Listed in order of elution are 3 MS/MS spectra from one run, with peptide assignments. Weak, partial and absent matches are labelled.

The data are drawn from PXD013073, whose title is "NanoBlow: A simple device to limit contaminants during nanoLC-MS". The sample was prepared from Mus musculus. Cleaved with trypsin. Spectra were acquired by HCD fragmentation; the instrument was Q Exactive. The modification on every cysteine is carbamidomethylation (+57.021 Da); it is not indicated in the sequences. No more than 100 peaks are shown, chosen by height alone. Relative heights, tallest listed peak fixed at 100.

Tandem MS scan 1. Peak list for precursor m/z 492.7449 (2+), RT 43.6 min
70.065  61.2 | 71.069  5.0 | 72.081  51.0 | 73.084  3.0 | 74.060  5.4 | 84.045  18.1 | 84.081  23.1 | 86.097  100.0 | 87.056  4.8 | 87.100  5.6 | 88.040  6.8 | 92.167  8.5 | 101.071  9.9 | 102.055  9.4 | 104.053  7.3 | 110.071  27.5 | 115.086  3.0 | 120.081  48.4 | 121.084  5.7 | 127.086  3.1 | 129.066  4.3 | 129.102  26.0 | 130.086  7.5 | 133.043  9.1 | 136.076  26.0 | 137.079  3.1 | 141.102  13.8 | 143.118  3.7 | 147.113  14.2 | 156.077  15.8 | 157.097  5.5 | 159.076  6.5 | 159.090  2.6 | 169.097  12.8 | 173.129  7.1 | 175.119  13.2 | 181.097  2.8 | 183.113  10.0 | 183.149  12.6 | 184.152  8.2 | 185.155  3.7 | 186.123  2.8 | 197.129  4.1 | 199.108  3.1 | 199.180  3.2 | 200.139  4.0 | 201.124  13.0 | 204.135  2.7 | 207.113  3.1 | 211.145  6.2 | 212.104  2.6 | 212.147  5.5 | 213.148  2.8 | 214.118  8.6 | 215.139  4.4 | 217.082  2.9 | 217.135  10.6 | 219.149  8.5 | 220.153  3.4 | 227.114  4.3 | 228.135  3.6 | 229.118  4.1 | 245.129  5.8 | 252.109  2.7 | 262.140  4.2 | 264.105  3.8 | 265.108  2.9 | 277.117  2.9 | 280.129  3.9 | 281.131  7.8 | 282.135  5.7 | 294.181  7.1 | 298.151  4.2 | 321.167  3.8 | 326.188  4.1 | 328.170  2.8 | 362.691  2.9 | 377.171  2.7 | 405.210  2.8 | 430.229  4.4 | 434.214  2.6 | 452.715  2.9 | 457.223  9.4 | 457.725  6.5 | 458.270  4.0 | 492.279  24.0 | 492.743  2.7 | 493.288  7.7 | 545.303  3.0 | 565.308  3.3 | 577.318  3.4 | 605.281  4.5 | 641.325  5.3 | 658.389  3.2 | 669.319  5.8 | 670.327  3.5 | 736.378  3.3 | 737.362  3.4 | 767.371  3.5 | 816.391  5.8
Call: APFEEIAAH
How sure: favoured, 65%
Close rivals: none found
Labelled peaks: imm(L/I) = 86.10, imm(P) = 70.07, imm(F) = 120.08, imm(H) = 110.07, imm(E-H2O) = 84.05, y1 = 156.08, a2 = 141.10, b2 = 169.10, y8++ = 457.22, imm(E) = 102.06, y8++ isotope = 457.73, y7 = 816.39, y6 = 669.32, imm(F) isotope = 121.08, imm(L/I) isotope = 87.10, imm(P) isotope = 71.07, y2 = 227.11, y3 = 298.15, y6 isotope = 670.33, p++ = 492.74

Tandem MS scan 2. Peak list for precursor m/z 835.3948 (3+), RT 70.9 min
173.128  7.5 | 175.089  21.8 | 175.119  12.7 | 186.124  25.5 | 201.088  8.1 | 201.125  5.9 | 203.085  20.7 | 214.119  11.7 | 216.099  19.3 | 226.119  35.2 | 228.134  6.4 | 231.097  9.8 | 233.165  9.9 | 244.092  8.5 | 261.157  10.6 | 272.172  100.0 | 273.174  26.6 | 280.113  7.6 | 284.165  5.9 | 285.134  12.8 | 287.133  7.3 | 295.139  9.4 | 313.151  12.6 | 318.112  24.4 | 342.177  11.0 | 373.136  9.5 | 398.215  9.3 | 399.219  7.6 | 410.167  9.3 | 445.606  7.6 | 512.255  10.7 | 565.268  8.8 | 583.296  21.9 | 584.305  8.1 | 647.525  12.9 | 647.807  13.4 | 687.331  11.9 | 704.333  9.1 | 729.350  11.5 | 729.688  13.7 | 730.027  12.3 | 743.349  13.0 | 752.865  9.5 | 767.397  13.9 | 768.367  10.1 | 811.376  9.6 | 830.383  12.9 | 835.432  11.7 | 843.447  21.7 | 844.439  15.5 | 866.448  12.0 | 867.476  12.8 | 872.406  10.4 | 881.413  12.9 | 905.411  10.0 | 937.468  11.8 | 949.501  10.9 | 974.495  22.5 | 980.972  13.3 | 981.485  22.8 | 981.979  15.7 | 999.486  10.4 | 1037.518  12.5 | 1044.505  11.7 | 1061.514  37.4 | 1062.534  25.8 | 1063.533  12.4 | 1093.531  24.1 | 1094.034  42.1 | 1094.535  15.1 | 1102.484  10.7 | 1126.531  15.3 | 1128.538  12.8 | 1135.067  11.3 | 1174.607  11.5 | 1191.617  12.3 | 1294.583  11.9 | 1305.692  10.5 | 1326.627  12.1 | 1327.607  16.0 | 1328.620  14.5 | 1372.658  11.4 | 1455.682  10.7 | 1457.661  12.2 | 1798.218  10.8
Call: MADPQSIQESQN[+0.9840]LSMFLANHNK
How sure: uncertain, 50%
Close rivals: MADPQSIQESQ[+0.9840]NLSMFLANHNK [outside chance, 35%]; MADPQSIQESQNLSMFLANHNK via the M+1 peak [outside chance, 5%]
Labelled peaks (top candidate): y19++ = 1094.03, y9 = 1061.51, b3 = 318.11, y17++ = 981.49, y8 = 974.50, y5 = 583.30, a2 = 175.09, y7 = 843.45, b2 = 203.09, y17++ isotope = 981.98, y19++ isotope = 1094.54, y19+++ = 729.69, b7 = 743.35, y15++ = 881.41, int. PQS = 313.15, y19+++ isotope = 730.03, y9-NH3 = 1044.51, y10 = 1174.61, y4 = 512.26, y2 = 261.16, y15-H2O++ = 872.41, y13++ = 752.87, int. PQS-H2O = 295.14, y3 = 398.22

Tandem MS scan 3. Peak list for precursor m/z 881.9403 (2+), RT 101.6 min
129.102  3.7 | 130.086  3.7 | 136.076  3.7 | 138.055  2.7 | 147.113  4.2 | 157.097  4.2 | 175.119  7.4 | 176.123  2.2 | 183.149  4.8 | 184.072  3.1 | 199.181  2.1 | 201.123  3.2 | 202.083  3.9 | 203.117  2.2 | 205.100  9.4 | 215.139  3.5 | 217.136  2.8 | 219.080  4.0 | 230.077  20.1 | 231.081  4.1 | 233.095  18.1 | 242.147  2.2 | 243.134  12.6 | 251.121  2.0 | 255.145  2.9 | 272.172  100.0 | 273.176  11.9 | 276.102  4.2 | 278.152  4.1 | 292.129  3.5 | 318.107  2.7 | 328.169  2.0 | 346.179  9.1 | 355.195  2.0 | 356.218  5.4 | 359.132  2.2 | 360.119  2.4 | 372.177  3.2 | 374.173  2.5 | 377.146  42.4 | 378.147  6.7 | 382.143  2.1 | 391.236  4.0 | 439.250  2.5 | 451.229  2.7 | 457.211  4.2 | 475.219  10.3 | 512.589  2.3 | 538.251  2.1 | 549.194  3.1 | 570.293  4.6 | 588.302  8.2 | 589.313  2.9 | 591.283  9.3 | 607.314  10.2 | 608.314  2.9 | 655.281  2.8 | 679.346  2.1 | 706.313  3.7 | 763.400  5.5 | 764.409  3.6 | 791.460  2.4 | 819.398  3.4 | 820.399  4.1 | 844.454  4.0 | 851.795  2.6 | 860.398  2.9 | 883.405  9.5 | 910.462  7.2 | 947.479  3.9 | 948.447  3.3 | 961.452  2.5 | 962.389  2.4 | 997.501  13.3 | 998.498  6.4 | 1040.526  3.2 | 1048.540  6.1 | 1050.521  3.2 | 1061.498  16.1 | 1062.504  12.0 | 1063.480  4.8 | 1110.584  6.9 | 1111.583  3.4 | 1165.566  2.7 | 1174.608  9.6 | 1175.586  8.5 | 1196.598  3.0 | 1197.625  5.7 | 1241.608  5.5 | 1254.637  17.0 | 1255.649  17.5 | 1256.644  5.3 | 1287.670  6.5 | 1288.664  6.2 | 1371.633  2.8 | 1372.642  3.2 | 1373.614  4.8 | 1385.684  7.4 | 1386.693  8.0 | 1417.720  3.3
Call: TMLELINQLDGFDPR via the M+1 peak
How sure: probable, 85%
Close rivals: none found
Labelled peaks: y2 = 272.17, b2 = 233.10, y9 = 1061.50, y9 isotope = 1062.50, y2 isotope = 273.18, b4 = 475.22, a2 = 205.10, y5 = 591.28, b3 = 346.18, b5 = 588.30, y1 = 175.12, y11 = 1287.67, y11 isotope = 1288.66, int. LEL = 356.22, b5-H2O = 570.29, b4-H2O = 457.21, y7 isotope = 820.40, y6 = 706.31, y7 = 819.40, y2-NH3 = 255.15, int. MLE = 374.17, y1 isotope = 176.12, b3-H2O = 328.17